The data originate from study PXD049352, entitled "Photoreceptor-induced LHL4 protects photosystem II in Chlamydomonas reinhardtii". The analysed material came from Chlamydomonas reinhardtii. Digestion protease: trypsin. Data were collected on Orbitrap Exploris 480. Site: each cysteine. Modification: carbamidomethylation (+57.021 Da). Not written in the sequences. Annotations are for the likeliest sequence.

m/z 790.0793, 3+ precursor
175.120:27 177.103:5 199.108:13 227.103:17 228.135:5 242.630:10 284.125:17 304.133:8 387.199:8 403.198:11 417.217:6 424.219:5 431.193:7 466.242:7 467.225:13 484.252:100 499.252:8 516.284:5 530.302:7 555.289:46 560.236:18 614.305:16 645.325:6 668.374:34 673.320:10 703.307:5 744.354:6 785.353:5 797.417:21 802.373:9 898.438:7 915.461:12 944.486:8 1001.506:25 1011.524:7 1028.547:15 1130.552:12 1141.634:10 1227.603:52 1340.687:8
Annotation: y1 +R 175.120; y3 +PD 387.199; y4 +P 484.252; y4++ 242.630; y5 +A 555.289; y6 +L 668.374; y7 +E 797.417; y8 +F 944.486; y9 +G 1001.506; y10 +E 1130.552; y11 +P 1227.603; y11++ 614.305; y12 +L 1340.687; b5 499.252; b7 +GM(ox) 703.307; b8 +V 802.373; b9 +L 915.461; b10 +I 1028.547; b11 +L 1141.634; y4-H2O 466.242; y4-NH3 467.225; b8-NH3 785.353; b9-NH3 898.438; b10-NH3 1011.524; int. PE-CO 199.108; int. PE 227.103; int. LN 228.135; int. PEG 284.125; int. VGM(ox) 304.133; int. GM(ox)VL 417.217; int. PEGF 431.193; int. PEGFE 560.236; int. PEGFEL 673.320
Top candidate: GDLNVGM(ox)VLILPEGFELAPPDR
Confidence: 0.99
Formula: C106H170N26O33S | Calculated monoisotopic mass: 2367.2144 Da | Mass error: +0.7 ppm | Intensity explained: 93% | Cleavages seen: 15 of 21 | Source protein: Cytochrome f (petA, P23577) | Location: 98-119 | Organism: Chlamydomonas reinhardtii | Precursor neutral mass: 2367.216 Da